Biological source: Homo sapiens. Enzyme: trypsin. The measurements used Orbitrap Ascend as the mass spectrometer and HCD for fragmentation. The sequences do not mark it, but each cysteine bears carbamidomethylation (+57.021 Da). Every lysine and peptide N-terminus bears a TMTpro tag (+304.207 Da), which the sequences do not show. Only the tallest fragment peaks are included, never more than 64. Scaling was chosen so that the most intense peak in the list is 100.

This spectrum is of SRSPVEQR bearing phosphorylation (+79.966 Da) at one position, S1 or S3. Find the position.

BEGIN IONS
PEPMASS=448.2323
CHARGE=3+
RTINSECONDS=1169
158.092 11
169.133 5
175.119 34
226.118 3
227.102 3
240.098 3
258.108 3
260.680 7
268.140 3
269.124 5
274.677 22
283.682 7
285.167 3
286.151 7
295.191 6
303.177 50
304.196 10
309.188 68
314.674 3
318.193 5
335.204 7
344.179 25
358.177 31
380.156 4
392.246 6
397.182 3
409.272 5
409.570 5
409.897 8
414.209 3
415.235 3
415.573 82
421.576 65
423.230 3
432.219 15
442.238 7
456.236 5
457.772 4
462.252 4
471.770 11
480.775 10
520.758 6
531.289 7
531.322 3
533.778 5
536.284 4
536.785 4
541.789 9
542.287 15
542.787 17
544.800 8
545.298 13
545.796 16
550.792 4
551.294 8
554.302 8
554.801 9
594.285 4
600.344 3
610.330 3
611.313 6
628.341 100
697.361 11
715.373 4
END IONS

S3 carries the modification: SRS[Phospho]PVEQR. The signal assigned to b2²⁺ at 274.677 and b1 at 392.246 is compatible with S3 and not with S1.

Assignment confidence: 99%
Assignments:
m/z 158.092: y1-NH3
m/z 175.119: y1
m/z 240.098: int(EQ-H2O)
m/z 258.108: int(EQ)
m/z 274.677: b2²⁺
m/z 285.167: y2-H2O
m/z 286.151: y2-NH3
m/z 303.177: y2
m/z 309.188: b3-H3PO4²⁺
m/z 314.674: y5²⁺
m/z 358.177: b3²⁺
m/z 392.246: b1
m/z 414.209: y3-H2O
m/z 415.573: prec-H3PO4³⁺
m/z 432.219: y3
m/z 456.236: b5²⁺
m/z 471.770: b6-H3PO4²⁺
m/z 520.758: b6²⁺
m/z 531.289: y4
m/z 531.322: b2-NH3
m/z 610.330: y5-H2O
m/z 611.313: y5-NH3
m/z 628.341: y5
m/z 697.361: y6-H3PO4